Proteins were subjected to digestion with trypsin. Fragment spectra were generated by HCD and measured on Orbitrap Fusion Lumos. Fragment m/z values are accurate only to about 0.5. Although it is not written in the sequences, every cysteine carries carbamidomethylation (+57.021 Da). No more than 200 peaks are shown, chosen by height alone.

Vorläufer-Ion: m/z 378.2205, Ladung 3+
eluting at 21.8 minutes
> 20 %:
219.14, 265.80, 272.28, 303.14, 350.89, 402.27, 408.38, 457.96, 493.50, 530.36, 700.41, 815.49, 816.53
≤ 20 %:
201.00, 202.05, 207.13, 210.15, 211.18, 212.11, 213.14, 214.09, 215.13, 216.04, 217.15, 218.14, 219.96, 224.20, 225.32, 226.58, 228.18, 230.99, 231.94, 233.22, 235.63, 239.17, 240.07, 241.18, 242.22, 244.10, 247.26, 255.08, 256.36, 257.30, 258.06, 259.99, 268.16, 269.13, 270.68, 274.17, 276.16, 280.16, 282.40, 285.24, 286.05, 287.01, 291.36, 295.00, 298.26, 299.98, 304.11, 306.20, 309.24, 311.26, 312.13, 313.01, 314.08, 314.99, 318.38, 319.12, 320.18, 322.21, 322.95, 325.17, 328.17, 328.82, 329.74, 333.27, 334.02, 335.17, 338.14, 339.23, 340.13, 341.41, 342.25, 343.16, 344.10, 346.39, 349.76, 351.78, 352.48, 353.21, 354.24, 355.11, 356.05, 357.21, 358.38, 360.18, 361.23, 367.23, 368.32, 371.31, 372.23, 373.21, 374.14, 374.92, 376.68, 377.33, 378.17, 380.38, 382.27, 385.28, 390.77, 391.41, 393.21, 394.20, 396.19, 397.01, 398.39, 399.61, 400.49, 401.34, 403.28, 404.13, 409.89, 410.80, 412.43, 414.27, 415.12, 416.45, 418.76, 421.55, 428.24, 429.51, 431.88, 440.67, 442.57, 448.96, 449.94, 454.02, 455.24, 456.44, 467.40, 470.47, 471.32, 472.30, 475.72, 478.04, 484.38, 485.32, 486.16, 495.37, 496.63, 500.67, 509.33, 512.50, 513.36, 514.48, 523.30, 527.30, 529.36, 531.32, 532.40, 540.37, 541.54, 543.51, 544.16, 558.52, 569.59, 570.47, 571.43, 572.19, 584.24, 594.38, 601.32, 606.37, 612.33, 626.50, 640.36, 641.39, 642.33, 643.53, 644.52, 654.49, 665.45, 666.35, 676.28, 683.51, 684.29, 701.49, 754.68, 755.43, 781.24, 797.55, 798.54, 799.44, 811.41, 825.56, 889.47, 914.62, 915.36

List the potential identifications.
1. FAVDGLKVQR (prob. 99%)

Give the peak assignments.
815.49 = y(7) | 408.38 = y(7)^2 | 530.36 = y(4) | 402.27 = y(3) | 350.89 = y(6)^2 | 700.41 = y(6) | 493.50 = y(9)^2 | 457.96 = y(8)^2 | 265.80 = y(4)^2 | 303.14 = y(2) | 816.53 = y(7)+i | 219.14 = b(2) | 701.49 = y(6)+i | 643.53 = y(5) | 513.36 = y(4)-NH3 | 531.32 = y(4)+i | 215.13 = y(5)^3 | 448.96 = y(8)-H2O^2 | 403.28 = y(3)+i | 322.21 = y(5)^2 | 385.28 = y(3)-NH3 | 644.52 = y(5)+i | 514.48 = y(4)-NH3+i

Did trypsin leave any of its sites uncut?
1 altogether: after K7.

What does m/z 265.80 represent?
The peak at m/z 265.80 is the ion y(4)^2, which here means the last 4 residues (KVQR), charge 2+.